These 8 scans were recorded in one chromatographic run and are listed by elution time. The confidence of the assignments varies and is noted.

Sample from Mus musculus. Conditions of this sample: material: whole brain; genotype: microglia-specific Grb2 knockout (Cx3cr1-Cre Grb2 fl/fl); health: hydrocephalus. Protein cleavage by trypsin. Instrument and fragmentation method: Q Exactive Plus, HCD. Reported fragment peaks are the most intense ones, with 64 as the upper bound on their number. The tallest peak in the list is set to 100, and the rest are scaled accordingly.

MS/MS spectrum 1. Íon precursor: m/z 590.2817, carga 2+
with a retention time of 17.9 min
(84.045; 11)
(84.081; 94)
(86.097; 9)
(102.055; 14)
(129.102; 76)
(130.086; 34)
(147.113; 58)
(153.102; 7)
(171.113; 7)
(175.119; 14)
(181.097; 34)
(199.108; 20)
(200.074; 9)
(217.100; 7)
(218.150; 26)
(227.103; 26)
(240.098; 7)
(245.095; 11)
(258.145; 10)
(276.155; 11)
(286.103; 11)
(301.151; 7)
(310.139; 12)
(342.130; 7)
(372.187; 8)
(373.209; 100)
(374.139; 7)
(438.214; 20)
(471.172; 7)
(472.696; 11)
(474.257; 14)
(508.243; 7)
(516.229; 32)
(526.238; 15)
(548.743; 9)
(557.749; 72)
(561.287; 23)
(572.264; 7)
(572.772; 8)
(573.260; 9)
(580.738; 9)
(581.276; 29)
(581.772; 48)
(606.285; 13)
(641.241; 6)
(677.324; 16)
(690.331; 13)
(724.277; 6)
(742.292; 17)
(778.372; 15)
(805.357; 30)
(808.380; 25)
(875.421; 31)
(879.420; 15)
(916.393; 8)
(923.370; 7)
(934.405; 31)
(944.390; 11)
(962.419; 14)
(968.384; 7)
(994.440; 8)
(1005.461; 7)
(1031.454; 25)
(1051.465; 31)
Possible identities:
* KGDAPAAEAEAK with a sodium ion in place of a proton (+21.982 Da); the site is not settled: fairly confident
Matched peaks:
147.11,y1
218.15,y2
808.38,y8
879.42,y9
994.44,y10
1051.47,y11
526.24,y11(2+)
301.15,b3
372.19,b4
962.42,b10
129.10,y1-H2O
130.09,y1-NH3
581.28,p-H2O(2+)
581.77,p-NH3(2+)
84.05,Imm-E-H2O
84.08,Imm-K-NH3
102.06,Imm-E

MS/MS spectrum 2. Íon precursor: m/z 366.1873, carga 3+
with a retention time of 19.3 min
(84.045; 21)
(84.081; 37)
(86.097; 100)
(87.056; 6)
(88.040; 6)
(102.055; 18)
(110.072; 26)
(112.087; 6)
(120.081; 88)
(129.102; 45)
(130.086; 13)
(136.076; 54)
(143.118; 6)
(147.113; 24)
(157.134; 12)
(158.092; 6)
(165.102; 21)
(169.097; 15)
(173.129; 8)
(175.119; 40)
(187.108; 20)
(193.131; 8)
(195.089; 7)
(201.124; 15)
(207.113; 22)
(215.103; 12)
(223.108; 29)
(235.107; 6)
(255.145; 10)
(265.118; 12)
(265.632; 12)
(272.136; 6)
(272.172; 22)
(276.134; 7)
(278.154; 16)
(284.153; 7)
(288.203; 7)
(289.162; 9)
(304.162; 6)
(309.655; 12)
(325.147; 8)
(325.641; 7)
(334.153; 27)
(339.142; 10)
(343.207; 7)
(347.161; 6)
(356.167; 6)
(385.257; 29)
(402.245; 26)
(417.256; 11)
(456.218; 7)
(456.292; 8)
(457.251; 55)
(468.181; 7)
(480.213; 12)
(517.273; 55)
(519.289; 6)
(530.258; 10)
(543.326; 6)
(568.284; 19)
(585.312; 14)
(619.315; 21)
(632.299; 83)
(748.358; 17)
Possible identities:
* QNPATQNAPR: fairly confident
Chemical formula: C44H73N17O16 | Mass error: -1.9 ppm
Matched peaks:
175.12,y1
272.17,y2
343.21,y3
457.25,y4
585.31,y5
158.09,y1-NH3
255.15,y2-NH3
568.28,y5-NH3
84.05,Imm-Q-NH3
87.06,Imm-N
112.09,Imm-R-NH3

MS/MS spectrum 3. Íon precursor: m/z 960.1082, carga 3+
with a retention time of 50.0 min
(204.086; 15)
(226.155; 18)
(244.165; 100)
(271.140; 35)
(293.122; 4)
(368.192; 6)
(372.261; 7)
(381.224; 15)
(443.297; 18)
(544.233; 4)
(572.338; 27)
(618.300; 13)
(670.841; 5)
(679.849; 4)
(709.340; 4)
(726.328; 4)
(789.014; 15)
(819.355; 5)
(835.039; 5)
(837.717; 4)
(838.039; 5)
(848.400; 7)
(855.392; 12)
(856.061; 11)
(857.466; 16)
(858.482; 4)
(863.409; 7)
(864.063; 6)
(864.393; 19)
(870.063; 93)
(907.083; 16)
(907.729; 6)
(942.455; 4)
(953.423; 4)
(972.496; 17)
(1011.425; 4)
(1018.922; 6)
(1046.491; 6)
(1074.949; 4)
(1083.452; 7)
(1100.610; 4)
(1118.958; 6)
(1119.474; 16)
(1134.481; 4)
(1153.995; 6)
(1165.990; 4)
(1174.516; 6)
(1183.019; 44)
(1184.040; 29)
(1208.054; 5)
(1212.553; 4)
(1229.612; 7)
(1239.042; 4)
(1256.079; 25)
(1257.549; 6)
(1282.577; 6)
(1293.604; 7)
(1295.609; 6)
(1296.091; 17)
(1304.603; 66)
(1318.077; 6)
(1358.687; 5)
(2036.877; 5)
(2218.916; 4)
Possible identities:
* AAQPPTETAESSQAEEEKDAVDEAKPK + a sodium ion in place of a proton (+21.982 Da) (site open): tentative
Matched peaks:
244.17,y2
372.26,y3
443.30,y4
572.34,y5
857.47,y8
972.50,y9
1100.61,y10
1358.69,y12
679.85,y12(2+)
1256.08,y23(2+)
1304.60,y24(2+)
870.06,y24(3+)
271.14,b3
368.19,b4
1011.43,b19(2+)
1154.00,b22(2+)
1318.08,b25(2+)
226.16,y2-H2O
670.84,y12-H2O(2+)
1295.61,y24-H2O(2+)
1296.09,y24-NH3(2+)
1174.52,b12-H2O

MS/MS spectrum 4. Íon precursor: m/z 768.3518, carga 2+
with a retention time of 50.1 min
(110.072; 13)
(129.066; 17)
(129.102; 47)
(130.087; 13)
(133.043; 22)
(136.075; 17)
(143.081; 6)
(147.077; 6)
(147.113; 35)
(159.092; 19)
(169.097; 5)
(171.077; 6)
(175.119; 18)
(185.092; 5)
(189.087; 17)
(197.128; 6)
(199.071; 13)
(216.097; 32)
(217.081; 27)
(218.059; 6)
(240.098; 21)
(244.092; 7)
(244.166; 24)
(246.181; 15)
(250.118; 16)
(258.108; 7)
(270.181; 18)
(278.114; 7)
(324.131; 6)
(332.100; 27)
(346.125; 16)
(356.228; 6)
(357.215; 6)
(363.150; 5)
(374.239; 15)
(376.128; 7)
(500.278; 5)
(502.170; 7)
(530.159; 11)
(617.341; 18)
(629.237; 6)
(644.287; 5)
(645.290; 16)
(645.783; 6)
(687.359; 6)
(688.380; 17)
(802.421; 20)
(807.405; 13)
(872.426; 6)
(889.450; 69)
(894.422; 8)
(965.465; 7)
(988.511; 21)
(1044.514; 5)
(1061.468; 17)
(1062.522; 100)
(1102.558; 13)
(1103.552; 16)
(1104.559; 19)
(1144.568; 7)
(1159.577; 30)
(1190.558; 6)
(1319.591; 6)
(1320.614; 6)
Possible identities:
* TNC(cam)GNVSNAGWQVK picked at isotope +1: tentative
* TNC(cam)GN(deam)VSNAGWQVK: tentative
* TN(deam)C(cam)GNVSNAGWQVK: doubtful
Either deamidation, or the instrument picked a heavier isotope.
Matched peaks for the first candidate:
147.11,y1
246.18,y2
374.24,y3
617.34,y5
688.38,y6
802.42,y7
889.45,y8
988.51,y9
1102.56,y10
1159.58,y11
216.10,b2
376.13,b3
129.10,y1-H2O
130.09,y1-NH3
356.23,y3-H2O
357.22,y3-NH3
872.43,y8-NH3
199.07,b2-NH3
530.16,b5-NH3
629.24,b6-NH3
332.10,NC(cam)G internal
133.04,Imm-C(cam)
159.09,Imm-W
1103.55,y10+i
1104.56,y10+2i

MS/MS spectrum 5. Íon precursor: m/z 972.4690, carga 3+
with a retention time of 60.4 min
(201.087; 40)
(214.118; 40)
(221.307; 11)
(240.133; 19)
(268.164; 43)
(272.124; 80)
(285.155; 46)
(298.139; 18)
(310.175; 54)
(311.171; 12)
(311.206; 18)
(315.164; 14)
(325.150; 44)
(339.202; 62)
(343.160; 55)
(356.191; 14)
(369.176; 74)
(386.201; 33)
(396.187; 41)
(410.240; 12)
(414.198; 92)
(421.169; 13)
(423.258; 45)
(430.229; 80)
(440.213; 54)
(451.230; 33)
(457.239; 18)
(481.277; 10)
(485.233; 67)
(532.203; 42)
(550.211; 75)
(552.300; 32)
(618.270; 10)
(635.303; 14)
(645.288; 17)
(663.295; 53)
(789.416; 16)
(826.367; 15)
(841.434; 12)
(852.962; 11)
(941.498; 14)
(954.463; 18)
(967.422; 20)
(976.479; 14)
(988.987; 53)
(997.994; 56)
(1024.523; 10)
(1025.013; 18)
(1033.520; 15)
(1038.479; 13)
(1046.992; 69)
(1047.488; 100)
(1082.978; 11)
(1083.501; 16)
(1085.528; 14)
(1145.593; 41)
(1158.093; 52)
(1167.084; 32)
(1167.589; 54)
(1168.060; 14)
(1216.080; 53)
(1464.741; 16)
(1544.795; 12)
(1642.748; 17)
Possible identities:
* AEAAAAPAVAPGPAQPGHVS(ph)PTPATTSPGEK: tentative
* AEAAAAPAVAPGPAQPGHVSPTPATTS(ph)PGEK: doubtful
* AEAAAAPAVAPGPAQPGHVSPTPAT(ph)TSPGEK: doubtful
* AEAAAAPAVAPGPAQPGHVSPTPATT(ph)SPGEK: doubtful
Same sequence; the site is what is uncertain.
Matched peaks for the first candidate:
430.23,y4
1642.75,y16
1046.99,y21(2+)
1216.08,y25(2+)
201.09,b2
272.12,b3
343.16,b4
414.20,b5
485.23,b6
1145.59,b14
315.16,y3-H2O
997.99,y21-H3PO4(2+)
1038.48,y21-NH3(2+)
1033.52,y22-H3PO4(2+)
1167.08,y25-H3PO4(2+)
325.15,b4-H2O
396.19,b5-H2O
386.20,a5
457.24,a6
214.12,AAA internal
240.13,AAP internal
268.16,PAV internal
285.16,AAAA internal
311.17,AAAP internal
339.20,APAV internal
451.23,PGPAQ internal
1047.49,y21(2+)+i
1167.59,y25-H3PO4(2+)+i

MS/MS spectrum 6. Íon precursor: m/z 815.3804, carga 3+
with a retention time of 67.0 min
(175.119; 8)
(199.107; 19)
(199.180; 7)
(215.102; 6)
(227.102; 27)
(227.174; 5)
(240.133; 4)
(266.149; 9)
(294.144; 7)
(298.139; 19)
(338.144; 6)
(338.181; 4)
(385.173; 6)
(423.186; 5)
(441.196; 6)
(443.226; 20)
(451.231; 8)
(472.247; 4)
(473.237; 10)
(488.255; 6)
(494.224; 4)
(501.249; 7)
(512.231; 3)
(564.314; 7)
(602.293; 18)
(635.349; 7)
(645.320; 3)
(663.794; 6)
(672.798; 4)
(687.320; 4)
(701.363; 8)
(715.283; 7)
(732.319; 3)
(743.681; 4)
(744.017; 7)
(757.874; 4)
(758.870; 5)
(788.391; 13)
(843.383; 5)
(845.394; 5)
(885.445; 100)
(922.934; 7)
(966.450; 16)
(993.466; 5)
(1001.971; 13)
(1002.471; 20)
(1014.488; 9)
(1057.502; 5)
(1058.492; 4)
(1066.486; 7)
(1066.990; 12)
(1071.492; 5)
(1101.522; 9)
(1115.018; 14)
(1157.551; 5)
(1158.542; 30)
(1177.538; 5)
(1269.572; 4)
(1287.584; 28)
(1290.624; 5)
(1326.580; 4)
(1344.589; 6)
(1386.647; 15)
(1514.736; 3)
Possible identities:
* (carb)-ATPEASGSGEKVEGSEPSVTYYR: fairly confident
Chemical formula: C103H158N28O41 | Mass error: +2.2 ppm
Matched peaks:
175.12,y1
338.18,y2
501.25,y3
602.29,y4
701.36,y5
788.39,y6
885.45,y7
443.23,y7(2+)
1014.49,y8
1101.52,y9
1158.54,y10
1287.58,y11
1386.65,y12
1514.74,y13
757.87,y13(2+)
922.93,y17(2+)
966.45,y18(2+)
1001.97,y19(2+)
1066.49,y20(2+)
1115.02,y21(2+)
743.68,y21(3+)
1157.55,b12
993.47,y19-NH3(2+)
1269.57,b13-NH3
1326.58,b14-NH3
663.79,b14-NH3(2+)
199.11,TP internal
227.10,PE internal
298.14,PEA internal
385.17,PEAS internal
744.02,y21(3+)+i
1002.47,y19(2+)+i
1066.99,y20(2+)+i

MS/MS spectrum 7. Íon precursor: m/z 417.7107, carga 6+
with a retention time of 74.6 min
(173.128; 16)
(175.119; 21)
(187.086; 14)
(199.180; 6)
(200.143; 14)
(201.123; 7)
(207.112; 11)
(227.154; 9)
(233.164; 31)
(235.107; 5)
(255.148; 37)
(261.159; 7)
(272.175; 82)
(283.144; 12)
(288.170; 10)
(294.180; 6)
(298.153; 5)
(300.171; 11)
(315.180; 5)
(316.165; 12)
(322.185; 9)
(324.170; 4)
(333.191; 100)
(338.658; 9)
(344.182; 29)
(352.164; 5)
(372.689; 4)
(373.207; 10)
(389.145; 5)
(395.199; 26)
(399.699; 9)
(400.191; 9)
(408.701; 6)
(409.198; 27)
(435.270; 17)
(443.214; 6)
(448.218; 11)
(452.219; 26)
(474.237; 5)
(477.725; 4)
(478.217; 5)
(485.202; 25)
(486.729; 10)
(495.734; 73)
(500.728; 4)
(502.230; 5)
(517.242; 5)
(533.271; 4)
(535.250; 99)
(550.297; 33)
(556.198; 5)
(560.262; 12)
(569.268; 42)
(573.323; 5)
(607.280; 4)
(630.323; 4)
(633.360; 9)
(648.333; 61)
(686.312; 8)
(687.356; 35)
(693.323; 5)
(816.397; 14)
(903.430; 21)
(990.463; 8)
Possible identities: not identified

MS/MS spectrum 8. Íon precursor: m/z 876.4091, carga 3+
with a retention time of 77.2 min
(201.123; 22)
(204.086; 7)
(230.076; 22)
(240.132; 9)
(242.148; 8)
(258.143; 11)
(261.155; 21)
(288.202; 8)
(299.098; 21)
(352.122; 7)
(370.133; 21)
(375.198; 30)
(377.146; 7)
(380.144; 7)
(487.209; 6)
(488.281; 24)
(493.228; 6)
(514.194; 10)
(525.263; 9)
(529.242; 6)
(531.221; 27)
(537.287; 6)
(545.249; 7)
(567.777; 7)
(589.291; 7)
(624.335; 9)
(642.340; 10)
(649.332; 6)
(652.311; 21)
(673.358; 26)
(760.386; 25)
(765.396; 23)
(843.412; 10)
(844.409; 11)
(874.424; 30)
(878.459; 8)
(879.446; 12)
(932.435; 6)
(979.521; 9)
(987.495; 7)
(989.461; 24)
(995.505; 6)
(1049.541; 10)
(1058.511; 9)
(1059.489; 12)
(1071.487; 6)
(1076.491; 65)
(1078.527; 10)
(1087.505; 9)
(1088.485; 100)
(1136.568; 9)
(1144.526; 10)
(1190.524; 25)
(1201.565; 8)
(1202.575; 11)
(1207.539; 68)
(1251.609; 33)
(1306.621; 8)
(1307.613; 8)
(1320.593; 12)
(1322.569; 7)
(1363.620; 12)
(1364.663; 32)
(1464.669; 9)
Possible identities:
* EKN(deam)GLVSSC(cam)SVTGVMSDNSGQLNNK picked at isotope +1: fairly confident
Chemical formula: C104H176N32O43S2
Matched peaks:
261.16,y2
375.20,y3
488.28,y4
673.36,y6
760.39,y7
874.42,y8
989.46,y9
1076.49,y10
1207.54,y11
1306.62,y12
1363.62,y13
1464.67,y14
258.14,b2
642.34,b6
1320.59,b13
1190.52,y11-NH3
240.13,b2-H2O
525.26,b5-H2O
624.34,b6-H2O
1144.53,b11-H2O
201.12,VT internal
230.08,DN internal
242.15,QL internal
1307.61,y12+i